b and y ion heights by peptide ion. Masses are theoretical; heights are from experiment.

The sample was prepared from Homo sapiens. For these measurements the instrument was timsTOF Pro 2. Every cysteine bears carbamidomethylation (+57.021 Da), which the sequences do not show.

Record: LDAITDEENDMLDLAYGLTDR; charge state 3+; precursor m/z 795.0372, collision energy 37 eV
398.203 50 y7++
413.239 87 b4
504.278 29 y4
514.287 44 b5
561.299 52 y5
724.362 100 y6
758.357 15 b7
795.400 48 y7
908.484 19 y8
1001.442 8 b9
1023.511 39 y9
1136.595 39 y10
1247.510 41 b11
1475.621 47 b13

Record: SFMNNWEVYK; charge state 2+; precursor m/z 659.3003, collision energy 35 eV
235.108 100 b2
310.176 52 y2
366.148 56 b3
409.245 53 y3
538.287 49 y4
724.366 53 y5
780.313 40 b6
838.409 46 y6
952.452 83 y7
1083.493 42 y8

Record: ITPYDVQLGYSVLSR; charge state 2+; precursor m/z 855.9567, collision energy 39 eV
375.235 29 y3
561.336 54 y5
590.282 63 b5
724.399 40 y6
781.420 83 y7
817.409 25 b7
894.504 100 y8
1022.563 18 y9
1150.578 18 b10
1236.658 56 y11
1496.774 62 y13